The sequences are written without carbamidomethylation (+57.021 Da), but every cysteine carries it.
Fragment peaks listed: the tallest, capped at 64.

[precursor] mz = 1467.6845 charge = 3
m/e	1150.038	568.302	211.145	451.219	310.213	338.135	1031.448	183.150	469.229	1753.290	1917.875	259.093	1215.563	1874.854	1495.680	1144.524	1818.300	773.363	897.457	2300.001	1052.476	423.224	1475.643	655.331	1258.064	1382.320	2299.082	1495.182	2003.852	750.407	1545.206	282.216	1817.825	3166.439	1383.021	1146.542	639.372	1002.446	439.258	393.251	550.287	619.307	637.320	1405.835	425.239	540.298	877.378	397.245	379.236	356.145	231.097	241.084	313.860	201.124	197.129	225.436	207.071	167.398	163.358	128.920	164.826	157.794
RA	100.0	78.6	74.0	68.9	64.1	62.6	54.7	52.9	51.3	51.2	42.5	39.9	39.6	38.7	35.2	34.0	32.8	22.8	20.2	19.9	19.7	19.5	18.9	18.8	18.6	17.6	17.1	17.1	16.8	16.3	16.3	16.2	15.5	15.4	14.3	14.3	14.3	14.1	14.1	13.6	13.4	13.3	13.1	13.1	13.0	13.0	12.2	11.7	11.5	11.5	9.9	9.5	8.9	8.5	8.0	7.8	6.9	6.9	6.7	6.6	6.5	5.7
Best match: EEPLVSLEGSNSAVTMELSEPVVENGEVEMALEESWEHSK
Confidence: 90%
Calculated mass: 4400.0200 Da
Error: +2.7 ppm
Matched intensity: 72%
Bonds covered: 17 of 39
Assigned peaks:
1150.04 y20²⁺
568.30 b5
211.15 internal PL
451.22 b4-H2O
310.21 internal PLV
338.14 b3-H2O
1031.45 y8
183.15 internal PL-CO
469.23 b4
259.09 b2
1215.56 y10
1874.85 y16
1495.68 y26²⁺+i
1144.52 y9
773.36 y6
897.46 b8
1475.64 y12
655.33 b6
1258.06 y22²⁺
2299.08 b22
1495.18 y26²⁺
2003.85 y17
750.41 b7-H2O
639.37 internal PLVSLE
1002.45 y17²⁺
439.26 internal EPLV
550.29 b5-H2O
637.32 b6-H2O
425.24 internal EPVV
397.25 internal PLVS
356.15 b3
231.10 a2
241.08 b2-H2O
201.12 internal SL
197.13 internal PV

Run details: The analysed material came from Homo sapiens. The digestion used trypsin. The technique used to fragment the peptides was HCD.